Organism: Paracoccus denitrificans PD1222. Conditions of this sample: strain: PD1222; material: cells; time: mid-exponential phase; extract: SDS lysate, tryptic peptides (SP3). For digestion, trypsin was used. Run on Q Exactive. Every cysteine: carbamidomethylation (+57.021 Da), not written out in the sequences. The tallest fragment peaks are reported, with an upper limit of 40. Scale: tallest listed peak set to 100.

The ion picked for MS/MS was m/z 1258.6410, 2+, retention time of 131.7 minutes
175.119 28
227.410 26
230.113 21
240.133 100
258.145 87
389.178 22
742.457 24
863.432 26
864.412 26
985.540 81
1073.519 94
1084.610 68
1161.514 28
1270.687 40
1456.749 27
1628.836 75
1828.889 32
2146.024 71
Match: VSALPGYAEGDWWVQDAAAALAVR, high
Modified residues: none
Mass error: +7.1 ppm
Bond coverage: 10 of 23
Protein: Fmu (Sun) domain protein (Pden_2720, A1B5L0)
Location: 312-335
Order not fixed by the main ion series: V1-A3, P5-Y7, A8-E9, G10-D11, Q15-D16, A17-V23
Ion assignments: y1 175.119; y8 742.457; y10 985.540; y11 1084.610; y12 1270.687; y13 1456.749; y15 1628.836; y17 1828.889; y20 2146.024; y20²⁺ 1073.519; b3 258.145; b3-H2O 240.133; int. PGYA 389.178